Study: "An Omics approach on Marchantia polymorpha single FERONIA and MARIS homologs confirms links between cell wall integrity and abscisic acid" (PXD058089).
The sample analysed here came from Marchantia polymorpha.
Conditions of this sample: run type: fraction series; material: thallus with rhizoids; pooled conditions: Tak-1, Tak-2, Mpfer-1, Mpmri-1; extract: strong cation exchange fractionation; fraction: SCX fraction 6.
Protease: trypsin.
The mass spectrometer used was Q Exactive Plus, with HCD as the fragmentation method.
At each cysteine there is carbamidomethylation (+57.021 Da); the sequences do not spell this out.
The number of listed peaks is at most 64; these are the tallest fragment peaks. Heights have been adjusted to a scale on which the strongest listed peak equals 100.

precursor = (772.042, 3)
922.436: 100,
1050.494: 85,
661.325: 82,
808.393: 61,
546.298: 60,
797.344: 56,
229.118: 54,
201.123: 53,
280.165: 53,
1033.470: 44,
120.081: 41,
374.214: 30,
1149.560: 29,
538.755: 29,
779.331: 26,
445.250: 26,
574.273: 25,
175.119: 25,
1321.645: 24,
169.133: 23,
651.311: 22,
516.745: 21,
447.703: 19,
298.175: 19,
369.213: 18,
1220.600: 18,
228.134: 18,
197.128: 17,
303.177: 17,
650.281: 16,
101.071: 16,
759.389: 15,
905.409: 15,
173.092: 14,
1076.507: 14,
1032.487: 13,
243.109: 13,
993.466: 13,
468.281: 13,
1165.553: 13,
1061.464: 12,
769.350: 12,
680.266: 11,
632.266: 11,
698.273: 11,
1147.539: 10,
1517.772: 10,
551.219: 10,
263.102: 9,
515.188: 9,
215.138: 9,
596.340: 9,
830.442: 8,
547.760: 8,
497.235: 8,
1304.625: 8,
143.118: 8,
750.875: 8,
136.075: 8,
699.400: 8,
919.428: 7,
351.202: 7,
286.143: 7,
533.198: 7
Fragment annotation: 175.119 y1, 303.177 y2, 374.214 y3, 445.250 y4, 546.298 y5, 661.325 y6, 808.393 y7, 922.436 y8, 1050.494 y9, 1149.560 y10, 1220.600 y11, 1321.645 y12, 1517.772 y14, 759.389 y14^2, 229.118 b2, 650.281 b7, 797.344 b8, 993.466 b10, 1165.553 b12, 905.409 y8-NH3, 1032.487 y9-H2O, 1033.470 y9-NH3, 516.745 y9-H2O^2, 1304.625 y12-NH3, 750.875 y14-NH3^2, 632.266 b7-H2O, 779.331 b8-H2O, 1076.507 b11-H2O, 1147.539 b12-H2O, 201.123 a2, 769.350 a8, 169.133 int. PV-CO, 173.092 int. TA, 197.128 int. PV, 228.134 int. VQ, 243.109 int. QN, 263.102 int. FD, 280.165 int. PVT-H2O, 298.175 int. PVT, 369.213 int. PVTA, 468.281 int. PVTAV, 596.340 int. PVTAVQ, 101.071 Q immonium, 120.081 F immonium, 136.075 Y immonium
Match: VEGGGSYFPVTAVQNFDTAAQR (99%)
Chemical formula: C102H152N28O34
Share of listed intensity explained: 85%
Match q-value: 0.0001
Protein: Plastid lipid-associated protein/fibrillin conserved domain-containing protein (AXG93_3256s1030, A0A176VIU2)
Organism: Marchantia polymorpha
Neutral mass: 2313.104 Da